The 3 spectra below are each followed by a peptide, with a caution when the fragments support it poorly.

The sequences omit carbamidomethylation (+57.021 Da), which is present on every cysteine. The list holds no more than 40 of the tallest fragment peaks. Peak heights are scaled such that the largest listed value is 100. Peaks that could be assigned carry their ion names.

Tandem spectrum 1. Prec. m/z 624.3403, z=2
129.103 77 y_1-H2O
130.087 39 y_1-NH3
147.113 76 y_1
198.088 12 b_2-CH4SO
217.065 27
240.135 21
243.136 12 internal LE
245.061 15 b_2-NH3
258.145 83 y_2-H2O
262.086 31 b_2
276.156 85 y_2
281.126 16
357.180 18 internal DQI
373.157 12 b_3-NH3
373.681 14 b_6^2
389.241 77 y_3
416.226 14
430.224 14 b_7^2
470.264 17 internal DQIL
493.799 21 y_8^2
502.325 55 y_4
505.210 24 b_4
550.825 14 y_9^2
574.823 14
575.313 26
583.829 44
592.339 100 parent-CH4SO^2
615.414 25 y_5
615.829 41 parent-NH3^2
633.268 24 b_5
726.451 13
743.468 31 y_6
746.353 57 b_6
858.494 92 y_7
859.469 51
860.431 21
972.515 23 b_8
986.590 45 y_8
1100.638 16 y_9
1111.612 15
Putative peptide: M[Oxidation]NKDQILLEK [99%]
Mods: oxidation on M1; Formula: C53H94N14O18S; Share of listed intensity explained: 81%; Observed mass: 1246.666 Da

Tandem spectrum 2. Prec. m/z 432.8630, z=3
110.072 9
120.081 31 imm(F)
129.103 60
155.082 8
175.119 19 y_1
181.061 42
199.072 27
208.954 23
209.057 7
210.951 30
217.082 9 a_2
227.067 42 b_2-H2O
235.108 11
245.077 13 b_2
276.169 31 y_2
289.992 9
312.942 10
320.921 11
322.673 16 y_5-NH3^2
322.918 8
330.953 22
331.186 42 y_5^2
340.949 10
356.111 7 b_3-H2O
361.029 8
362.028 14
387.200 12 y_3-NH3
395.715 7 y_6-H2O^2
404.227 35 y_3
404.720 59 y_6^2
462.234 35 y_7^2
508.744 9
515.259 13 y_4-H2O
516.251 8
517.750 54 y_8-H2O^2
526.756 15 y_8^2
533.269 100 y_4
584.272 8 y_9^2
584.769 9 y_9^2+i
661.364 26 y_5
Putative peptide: EDEDFKEQTR [99%]
Mods: none; Formula: C53H81N15O23; Share of listed intensity explained: 64%; Observed mass: 1295.567 Da

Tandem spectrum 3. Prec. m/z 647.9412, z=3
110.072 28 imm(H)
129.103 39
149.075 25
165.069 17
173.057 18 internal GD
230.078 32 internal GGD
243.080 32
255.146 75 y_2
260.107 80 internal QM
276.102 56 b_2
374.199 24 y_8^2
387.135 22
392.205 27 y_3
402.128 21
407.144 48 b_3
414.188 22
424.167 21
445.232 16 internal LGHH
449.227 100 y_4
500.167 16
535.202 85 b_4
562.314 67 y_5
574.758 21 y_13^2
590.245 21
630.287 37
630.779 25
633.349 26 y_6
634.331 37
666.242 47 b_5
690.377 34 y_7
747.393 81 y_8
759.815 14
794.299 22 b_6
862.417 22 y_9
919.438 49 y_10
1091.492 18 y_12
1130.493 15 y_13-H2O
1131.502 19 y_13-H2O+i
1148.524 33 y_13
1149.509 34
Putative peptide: M[Oxidation]QMQMQGGDGDGGALGHHV [50%]; MQM[Oxidation]QMQGGDGDGGALGHHV [45%]
The fragments leave the site open.
Observed mass: 1940.802 Da

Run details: The sample under study is from Homo sapiens. Tandem mass spectra were obtained by HCD.